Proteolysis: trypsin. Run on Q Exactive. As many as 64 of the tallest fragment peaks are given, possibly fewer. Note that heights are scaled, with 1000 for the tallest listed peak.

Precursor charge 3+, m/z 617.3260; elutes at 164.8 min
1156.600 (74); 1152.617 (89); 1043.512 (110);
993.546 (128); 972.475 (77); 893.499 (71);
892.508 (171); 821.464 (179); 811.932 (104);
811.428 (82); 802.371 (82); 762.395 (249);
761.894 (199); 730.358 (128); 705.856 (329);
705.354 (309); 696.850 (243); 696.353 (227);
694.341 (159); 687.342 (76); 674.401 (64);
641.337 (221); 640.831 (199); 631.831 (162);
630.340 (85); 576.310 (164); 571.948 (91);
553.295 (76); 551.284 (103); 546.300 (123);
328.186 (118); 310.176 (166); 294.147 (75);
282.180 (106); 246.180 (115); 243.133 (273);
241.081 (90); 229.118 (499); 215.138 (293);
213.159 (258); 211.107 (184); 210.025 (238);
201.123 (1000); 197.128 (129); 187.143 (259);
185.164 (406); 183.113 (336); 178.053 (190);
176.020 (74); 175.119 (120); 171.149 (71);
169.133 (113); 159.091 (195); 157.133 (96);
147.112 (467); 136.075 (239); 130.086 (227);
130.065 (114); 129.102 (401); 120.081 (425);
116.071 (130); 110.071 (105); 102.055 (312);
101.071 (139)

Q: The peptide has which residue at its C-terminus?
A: Lysine (K)

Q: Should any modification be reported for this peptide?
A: The answer is no.

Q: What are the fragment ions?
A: 147.112 -> y1 +K, 246.180 -> y2 +V, 546.300 -> y4 +NW, 674.401 -> y5 +K, 821.464 -> y6 +F, 892.508 -> y7 +A, 993.546 -> y8 +T, 576.310 -> y10(2+) +GT, 640.831 -> y11(2+) +E, 705.354 -> y12(2+) +E, 761.894 -> y13(2+) +L, 811.428 -> y14(2+) +V, 229.118 -> b2 +EV, 328.186 -> b3 +V, 129.102 -> y1-H2O, 130.086 -> y1-NH3, 631.831 -> y11-H2O(2+), 696.353 -> y12-H2O(2+), 696.850 -> y12-NH3(2+), 211.107 -> b2-H2O, 310.176 -> b3-H2O, 102.055 -> a1, 201.123 -> a2, 185.164 -> internal-VL-CO, 213.159 -> internal-VL, 215.138 -> internal-LE-CO, 243.133 -> internal-LE, 120.081 -> immonium F, 159.091 -> immonium W, 641.337 -> y11(2+) isotope, 705.856 -> y12(2+) isotope, 762.395 -> y13(2+) isotope, 811.932 -> y14(2+) isotope

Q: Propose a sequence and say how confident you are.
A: EVVLEEGTTAFKNWVK 99%

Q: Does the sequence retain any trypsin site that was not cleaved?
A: 1 missed, following K12.

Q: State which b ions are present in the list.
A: b2 and b3.

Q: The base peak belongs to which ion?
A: The annotation at m/z 201.123 is a2, which stands for the first 2 residues (EV), charge 1+, minus CO.

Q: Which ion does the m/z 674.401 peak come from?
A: You are looking at y5 at m/z 674.401, which corresponds to the last 5 residues (KNWVK), charge 1+.